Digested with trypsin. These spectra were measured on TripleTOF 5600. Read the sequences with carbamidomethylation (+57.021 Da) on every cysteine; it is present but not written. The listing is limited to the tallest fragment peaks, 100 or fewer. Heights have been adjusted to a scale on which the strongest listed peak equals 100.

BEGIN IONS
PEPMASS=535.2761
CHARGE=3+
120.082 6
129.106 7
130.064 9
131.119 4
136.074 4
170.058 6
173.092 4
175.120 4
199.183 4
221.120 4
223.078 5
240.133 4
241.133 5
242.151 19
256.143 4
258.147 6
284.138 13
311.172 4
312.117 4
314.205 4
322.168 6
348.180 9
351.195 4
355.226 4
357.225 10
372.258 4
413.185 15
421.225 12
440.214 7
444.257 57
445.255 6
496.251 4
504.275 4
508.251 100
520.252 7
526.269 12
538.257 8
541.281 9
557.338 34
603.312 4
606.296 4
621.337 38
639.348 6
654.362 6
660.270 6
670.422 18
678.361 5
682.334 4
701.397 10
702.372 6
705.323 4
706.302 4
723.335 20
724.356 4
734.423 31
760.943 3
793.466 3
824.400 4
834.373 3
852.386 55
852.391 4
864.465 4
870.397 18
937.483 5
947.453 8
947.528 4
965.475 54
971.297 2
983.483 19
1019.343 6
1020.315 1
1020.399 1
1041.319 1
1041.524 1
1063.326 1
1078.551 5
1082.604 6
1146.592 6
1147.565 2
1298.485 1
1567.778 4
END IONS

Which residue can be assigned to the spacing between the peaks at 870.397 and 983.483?
The distance between the peaks is 113.086, which fits the residue mass of leucine or isoleucine (L/I), 113.084.

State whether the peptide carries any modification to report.
Yes. To report: oxidation on M12.

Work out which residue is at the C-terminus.
Residue: arginine (R).

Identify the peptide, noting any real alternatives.
1) EAEKPWELLSVM[+15.9949]R | almost certain, 99%

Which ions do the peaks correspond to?
173.092: a2
175.120: y1
256.143: int. PW-CO
284.138: int. PW
311.172: y5 2+
312.117: b3-H2O
314.205: int. LLS
357.225: y3-CH4SO
413.185: int. PWE
421.225: y3
440.214: b4-H2O
444.257: y4-CH4SO
508.251: y4
526.269: int. PWEL
538.257: b5-NH3
557.338: y5-CH4SO
621.337: y5
639.348: int. PWELL
670.422: y6-CH4SO
702.372: y11 2+
723.335: b6-H2O
734.423: y6
852.391: b7-H2O
870.397: b7
965.475: b8-H2O
983.483: b8
1078.551: b9-H2O
1082.604: y9-CH4SO
1146.592: y9

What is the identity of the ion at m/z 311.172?
m/z 311.172 corresponds to y5 2+, i.e. the last 5 residues (LSVMR), charge 2+.

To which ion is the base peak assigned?
The peak at m/z 508.251 is y4: the last 4 residues (SVMR), charge 1+.

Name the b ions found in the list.
b7 and b8.